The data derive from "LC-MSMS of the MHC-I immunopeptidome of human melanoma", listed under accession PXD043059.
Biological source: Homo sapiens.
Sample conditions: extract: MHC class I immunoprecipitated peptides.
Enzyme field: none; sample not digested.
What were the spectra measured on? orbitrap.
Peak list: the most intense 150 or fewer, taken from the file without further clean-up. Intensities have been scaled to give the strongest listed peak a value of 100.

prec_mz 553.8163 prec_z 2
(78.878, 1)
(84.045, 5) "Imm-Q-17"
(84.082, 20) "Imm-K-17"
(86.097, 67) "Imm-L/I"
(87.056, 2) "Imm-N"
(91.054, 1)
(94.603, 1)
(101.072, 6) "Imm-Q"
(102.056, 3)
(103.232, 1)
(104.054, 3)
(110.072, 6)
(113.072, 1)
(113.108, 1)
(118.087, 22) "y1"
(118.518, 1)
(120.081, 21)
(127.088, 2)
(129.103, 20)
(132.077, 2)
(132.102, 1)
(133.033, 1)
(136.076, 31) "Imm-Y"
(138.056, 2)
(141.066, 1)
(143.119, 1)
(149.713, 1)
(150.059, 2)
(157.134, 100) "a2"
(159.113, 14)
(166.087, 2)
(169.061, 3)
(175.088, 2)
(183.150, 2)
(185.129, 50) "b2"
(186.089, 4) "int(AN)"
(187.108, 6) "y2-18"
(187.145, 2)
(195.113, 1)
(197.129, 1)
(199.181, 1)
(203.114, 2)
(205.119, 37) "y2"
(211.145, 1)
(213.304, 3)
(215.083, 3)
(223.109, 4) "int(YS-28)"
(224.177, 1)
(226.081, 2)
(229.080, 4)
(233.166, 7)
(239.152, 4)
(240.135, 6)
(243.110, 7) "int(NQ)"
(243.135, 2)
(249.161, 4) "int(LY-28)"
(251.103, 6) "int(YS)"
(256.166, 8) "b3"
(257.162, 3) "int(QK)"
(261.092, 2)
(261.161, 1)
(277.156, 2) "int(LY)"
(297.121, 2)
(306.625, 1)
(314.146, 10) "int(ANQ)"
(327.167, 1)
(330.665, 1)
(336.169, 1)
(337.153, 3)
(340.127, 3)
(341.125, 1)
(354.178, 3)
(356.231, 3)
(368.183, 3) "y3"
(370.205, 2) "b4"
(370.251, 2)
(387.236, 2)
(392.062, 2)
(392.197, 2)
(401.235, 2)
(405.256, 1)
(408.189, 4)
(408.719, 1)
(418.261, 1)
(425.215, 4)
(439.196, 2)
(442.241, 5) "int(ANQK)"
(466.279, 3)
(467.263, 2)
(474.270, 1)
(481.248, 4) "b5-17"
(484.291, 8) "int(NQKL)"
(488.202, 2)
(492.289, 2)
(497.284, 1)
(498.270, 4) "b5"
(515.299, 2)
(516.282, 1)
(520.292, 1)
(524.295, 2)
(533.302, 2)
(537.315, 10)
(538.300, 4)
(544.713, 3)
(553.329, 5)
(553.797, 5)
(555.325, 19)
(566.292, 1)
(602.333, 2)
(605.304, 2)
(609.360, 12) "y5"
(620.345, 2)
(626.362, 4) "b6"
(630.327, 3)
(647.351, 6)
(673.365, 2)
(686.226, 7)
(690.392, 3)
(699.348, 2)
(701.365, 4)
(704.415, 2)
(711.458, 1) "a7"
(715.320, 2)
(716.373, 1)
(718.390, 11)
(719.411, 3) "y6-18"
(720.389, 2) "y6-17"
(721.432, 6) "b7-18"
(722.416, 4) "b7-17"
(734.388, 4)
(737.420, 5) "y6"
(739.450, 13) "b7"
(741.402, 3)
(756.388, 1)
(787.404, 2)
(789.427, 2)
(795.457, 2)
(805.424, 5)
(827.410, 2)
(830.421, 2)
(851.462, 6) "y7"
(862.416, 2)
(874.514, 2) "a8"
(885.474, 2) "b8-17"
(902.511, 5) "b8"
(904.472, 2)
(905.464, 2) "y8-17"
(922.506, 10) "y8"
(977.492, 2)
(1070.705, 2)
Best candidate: ALANQKLYSV
ID confidence: secure, 99%
Precursor mass error: +4.4 ppm; Backbone bonds with an ion: 8 of 9; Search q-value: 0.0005; From protein: Midasin (MDN1, Q9NU22); Residues: 1405-1414; Measured neutral mass: 1105.618 Da